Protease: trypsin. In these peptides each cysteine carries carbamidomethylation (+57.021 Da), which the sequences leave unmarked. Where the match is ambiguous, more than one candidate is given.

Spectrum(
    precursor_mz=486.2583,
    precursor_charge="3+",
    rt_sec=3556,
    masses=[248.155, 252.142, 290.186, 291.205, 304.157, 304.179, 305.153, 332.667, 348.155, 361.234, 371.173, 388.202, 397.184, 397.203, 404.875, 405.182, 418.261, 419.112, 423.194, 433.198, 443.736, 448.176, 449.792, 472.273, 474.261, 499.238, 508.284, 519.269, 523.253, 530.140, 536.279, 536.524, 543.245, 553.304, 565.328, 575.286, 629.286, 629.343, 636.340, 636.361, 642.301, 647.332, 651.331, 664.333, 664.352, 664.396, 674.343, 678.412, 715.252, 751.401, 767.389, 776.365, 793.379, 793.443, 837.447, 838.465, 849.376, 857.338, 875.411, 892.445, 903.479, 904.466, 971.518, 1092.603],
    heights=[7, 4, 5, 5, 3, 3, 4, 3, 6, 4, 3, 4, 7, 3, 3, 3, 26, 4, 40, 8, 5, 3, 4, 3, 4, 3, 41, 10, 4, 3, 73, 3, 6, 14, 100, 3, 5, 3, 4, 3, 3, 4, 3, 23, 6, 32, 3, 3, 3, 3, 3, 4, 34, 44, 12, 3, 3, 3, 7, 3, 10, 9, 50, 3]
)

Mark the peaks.
248.155 is y2 +TK, 418.261 is y4 +GL, 565.328 is y5 +F, 664.396 is y6 +V, 793.443 is y7 +E, 423.194 is b4, 536.279 is b5 +L, 664.333 is b6 +Q, 332.667 is b6²⁺, 793.379 is b7 +E, 892.445 is b8 +V, 903.479 is y8-H2O, 904.466 is y8-NH3, 405.182 is b4-H2O, 875.411 is b8-NH3, 508.284 is a5, 636.340 is a6

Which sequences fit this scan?
HLDGLQEVFGLTK
Assignment confidence: 0.99